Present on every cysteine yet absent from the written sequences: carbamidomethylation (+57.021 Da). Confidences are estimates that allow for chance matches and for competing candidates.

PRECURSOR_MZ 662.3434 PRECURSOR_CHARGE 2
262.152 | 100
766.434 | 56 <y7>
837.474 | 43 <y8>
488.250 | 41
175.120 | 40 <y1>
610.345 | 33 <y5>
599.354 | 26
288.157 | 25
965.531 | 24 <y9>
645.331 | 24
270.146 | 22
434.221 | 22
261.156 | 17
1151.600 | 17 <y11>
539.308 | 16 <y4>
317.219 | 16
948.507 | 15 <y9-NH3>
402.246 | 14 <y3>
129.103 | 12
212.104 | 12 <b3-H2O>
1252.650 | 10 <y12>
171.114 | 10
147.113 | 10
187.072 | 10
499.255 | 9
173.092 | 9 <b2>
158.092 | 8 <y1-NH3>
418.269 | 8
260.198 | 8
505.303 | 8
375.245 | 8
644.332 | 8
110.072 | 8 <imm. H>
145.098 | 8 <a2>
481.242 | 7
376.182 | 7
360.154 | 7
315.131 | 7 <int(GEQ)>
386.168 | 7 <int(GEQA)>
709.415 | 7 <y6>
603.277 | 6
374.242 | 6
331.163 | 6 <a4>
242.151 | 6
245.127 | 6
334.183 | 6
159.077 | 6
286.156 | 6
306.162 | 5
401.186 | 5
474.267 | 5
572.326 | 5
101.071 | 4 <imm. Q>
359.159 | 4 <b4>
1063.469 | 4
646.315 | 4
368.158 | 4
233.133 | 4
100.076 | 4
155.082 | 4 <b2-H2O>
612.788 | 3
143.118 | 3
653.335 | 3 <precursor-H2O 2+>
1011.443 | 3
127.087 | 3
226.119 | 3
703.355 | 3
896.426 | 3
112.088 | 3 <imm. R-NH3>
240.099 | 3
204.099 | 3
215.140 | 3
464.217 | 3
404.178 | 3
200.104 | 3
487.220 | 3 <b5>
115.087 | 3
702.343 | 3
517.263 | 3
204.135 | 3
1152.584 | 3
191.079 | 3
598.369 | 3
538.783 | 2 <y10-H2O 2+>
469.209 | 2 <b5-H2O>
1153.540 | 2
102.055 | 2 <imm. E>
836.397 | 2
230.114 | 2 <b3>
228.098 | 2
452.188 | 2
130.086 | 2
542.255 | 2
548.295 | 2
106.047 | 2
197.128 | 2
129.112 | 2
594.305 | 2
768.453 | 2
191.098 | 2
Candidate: ATGEQAGVAHNLR
Match probability: 99%
Modifications: none
Share of listed intensity explained: 39%
Bond coverage: 11 of 12
Protein: PPE family domain-containing protein (SRIMR7_15130, A0ABY3Z0L0)
Position in protein: 139-151

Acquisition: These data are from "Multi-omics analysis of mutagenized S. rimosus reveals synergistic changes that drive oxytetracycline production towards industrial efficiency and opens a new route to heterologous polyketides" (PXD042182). Species of origin: Streptomyces rimosus subsp. rimosus. Experimental condition: material: cells. The digesting enzyme was trypsin. Instrument | Q Exactive HF. Fragment peaks have been charge-reduced to 1+ wherever their charge could be determined.